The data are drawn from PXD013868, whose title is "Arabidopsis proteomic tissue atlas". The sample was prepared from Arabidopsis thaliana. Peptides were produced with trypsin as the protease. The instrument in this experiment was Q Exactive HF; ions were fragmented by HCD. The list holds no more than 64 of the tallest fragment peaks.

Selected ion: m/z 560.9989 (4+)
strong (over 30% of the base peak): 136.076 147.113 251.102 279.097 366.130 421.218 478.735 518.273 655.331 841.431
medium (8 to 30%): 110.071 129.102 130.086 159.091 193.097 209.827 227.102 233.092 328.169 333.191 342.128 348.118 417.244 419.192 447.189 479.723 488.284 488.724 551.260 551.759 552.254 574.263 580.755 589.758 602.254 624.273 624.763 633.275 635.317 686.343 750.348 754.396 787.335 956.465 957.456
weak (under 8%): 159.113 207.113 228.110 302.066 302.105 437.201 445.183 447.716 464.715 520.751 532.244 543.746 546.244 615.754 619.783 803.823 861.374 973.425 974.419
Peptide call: GYSHKPEEYSSPEDM[Oxidation]ANGVK
Certainty: secure, 99%
Theoretical neutral mass: 2239.9692 Da
Bond coverage: 10 of 19
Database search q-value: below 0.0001
Order not fixed by the main ion series: G1-H4, K5-E8, P12-E13, N17-V19
What each peak is:
ion	m/z
y1	147.113
y4	417.244
y5	488.284
y6	635.317
y7	750.348
y9++	488.724
y10++	532.244
b4	445.183
b8++	464.715
b9++	546.244
b10++	589.758
b11++	633.275
b14++	803.823
y1-H2O	129.102
y1-NH3	130.086
y7-CH4SO	686.343
y8-H2O	861.374
y9-H2O++	479.723
b10-H2O++	580.755
b11-H2O++	624.273
b11-NH3++	624.763
a2	193.097
int PED	342.128
H immonium	110.071
Y immonium	136.076
Probable co-eluting peptide: YDSVHGQWK (2+), giving b2 279.097, y2 333.191, b3 366.130, y4 518.273, b5 602.254, y5 655.331, y6 754.396, b7 787.335, y7 841.431, y8 956.465